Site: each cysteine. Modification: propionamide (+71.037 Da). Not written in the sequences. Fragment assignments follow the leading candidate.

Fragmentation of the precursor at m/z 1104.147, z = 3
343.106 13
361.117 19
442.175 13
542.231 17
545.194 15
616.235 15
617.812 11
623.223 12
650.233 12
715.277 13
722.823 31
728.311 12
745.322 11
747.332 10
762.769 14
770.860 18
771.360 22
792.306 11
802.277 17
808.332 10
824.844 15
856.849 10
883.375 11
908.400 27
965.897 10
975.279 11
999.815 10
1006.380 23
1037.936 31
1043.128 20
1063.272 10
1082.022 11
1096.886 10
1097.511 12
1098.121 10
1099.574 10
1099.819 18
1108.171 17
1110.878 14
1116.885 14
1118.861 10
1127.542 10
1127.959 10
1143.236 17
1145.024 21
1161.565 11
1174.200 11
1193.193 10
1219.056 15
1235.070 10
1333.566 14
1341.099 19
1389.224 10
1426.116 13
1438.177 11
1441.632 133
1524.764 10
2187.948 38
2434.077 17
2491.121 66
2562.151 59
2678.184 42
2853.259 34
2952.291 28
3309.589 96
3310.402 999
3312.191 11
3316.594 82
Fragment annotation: 343.106 = b3-H2O; 361.117 = b3; 442.175 = b4-H2O; 542.231 = y4; 770.860 = y13(2+); 771.360 = y13(2+) M+1; 802.277 = b7-H2O; 908.400 = y15(2+); 1006.380 = b9-H2O; 1037.936 = y18(2+); 1098.121 = parent-H2O(3+); 1426.116 = y25(2+); 1441.632 = y12; 2187.948 = y19; 2434.077 = y21; 2491.121 = y22; 2562.151 = y23; 3310.402 = parent
Top hit: EGCVCDAGFVLSGDTCVPVGQCGCLHDDR - fairly high
Mods: only the fixed ones
Share of listed intensity explained: 64%
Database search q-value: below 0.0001
Order not fixed by the main ion series: E1-C3, C5-D6, F9-V10, S12-D14, T15-C16, P18-L25, H26-R29

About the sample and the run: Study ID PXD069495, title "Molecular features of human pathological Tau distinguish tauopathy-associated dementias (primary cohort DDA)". The biological material was derived from Homo sapiens. The digestion used trypsin. The mass spectrometer was timsTOF Pro.